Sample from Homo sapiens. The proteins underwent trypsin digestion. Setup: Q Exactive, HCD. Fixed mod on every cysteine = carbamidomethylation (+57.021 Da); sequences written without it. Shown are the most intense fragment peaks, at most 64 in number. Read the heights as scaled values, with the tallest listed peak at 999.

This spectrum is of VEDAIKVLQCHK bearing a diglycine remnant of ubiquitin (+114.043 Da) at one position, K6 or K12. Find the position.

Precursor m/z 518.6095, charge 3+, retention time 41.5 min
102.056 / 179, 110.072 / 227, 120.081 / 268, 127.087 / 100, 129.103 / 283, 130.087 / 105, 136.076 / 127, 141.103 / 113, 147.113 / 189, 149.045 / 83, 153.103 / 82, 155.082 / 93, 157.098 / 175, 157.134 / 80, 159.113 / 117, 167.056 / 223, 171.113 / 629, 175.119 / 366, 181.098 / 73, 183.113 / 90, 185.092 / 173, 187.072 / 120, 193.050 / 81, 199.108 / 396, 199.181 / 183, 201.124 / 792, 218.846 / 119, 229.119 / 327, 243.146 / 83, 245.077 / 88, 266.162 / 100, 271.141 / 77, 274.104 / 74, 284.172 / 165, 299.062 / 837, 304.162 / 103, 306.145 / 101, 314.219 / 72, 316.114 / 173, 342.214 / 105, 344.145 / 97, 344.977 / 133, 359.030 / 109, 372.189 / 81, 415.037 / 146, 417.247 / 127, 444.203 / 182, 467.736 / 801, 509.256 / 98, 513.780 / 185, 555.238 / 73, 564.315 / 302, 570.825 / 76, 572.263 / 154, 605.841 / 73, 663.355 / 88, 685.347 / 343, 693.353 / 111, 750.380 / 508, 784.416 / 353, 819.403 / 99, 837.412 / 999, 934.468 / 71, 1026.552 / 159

When tested against y1 at 147.113, y5 at 685.347 and y6 at 784.416, the placement at K6 holds and the placement at K12 does not. Result: site K6, VEDAIK(+114.04)VLQCHK.

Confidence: 99%
Fragment annotation: 201.124: a2, 784.416: y6, 685.347: y5, 229.119: b2, 129.103: y1-18, 110.072: immonium H, 147.113: y1, 513.780: y7^2, 444.203: y3, 102.056: immonium E, 316.114: internal EDA, 284.172: y2, 1026.552: y7, 572.263: y4, 130.087: y1-17, 266.162: y2-18, 344.145: b3, 663.355: y10^2, 605.841: y9^2, 555.238: y4-17